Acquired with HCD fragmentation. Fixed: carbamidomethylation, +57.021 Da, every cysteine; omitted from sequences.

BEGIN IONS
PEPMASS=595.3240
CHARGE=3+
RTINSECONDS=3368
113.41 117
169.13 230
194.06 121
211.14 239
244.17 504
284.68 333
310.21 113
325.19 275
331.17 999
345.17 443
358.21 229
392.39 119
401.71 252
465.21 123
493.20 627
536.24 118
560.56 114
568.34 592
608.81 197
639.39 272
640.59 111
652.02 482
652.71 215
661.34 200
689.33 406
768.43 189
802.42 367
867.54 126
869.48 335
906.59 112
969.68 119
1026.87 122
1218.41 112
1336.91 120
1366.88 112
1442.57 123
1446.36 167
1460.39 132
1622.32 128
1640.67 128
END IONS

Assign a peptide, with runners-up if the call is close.
PDEHPILLTEAPLNPK
Probability: 99%

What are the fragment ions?
568.34 = y5, 244.17 = y2, 345.17 = b6^2, 689.33 = b6, 802.42 = b7, 869.48 = y8, 284.68 = y5^2, 325.19 = int PLN, 639.39 = y6, 401.71 = b7^2, 211.14 = int PI, 358.21 = y3, 661.34 = a6, 608.81 = b11^2, 768.43 = y7